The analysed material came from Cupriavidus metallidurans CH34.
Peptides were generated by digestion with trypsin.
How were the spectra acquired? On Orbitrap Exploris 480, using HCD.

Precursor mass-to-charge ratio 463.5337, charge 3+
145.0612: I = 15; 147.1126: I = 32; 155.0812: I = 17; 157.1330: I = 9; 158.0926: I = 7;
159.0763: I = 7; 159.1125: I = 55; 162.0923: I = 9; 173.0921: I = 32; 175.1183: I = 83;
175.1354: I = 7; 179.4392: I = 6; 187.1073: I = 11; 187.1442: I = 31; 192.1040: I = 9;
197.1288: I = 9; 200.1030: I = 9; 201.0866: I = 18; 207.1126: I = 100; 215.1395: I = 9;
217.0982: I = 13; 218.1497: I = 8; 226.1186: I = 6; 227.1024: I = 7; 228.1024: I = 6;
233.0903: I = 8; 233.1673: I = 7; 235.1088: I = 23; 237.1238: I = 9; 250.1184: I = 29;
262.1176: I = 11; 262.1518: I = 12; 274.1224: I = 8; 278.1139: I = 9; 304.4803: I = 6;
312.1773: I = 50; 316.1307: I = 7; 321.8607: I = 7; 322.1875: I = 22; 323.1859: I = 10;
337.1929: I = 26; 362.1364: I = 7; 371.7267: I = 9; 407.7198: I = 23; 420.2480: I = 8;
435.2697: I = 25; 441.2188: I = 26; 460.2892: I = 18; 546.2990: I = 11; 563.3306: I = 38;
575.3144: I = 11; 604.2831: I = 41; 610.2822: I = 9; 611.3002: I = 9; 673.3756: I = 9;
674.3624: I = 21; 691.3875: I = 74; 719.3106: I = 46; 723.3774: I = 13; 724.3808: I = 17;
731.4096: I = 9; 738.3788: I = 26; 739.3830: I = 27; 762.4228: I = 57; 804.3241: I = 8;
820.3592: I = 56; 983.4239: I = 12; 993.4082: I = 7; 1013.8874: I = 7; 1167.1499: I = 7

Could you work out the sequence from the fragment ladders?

Given a precursor m/z of 463.5337 and a charge of 3+, the neutral mass equals 1387.579 Da.

In the y series, reading runs from the C-terminus and begins at water plus a proton (19.018):
y1 175.1183: +156.1005 = R
y2 312.1773: +137.0590 = H
y3 441.2188: +129.0415 = E
y4 604.2831: +163.0643 = Y
y5 719.3106: +115.0275 = D
y6 820.3592: +101.0486 = T
y7 983.4239: +163.0647 = Y
The gap from the last y ion to the whole peptide (MH+) is 405.16, which corresponds to residues left unassigned

Result: (405.16 Da)YTDYEHR, incomplete where a mass is shown.

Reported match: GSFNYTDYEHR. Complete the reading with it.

The gap of 405.16 is GSFN, calculated 405.165.
Calculated mass 1387.579 Da; observed 1387.579 Da.

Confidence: 0.99
Peak assignments:
* 145.0612 = b(2)
* 158.0926 = y(1)-NH3
* 175.1183 = y(1)
* 274.1224 = b(3)-H2O
* 312.1773 = y(2)
* 441.2188 = y(3)
* 604.2831 = y(4)
* 719.3106 = y(5)
* 820.3592 = y(6)
* 983.4239 = y(7)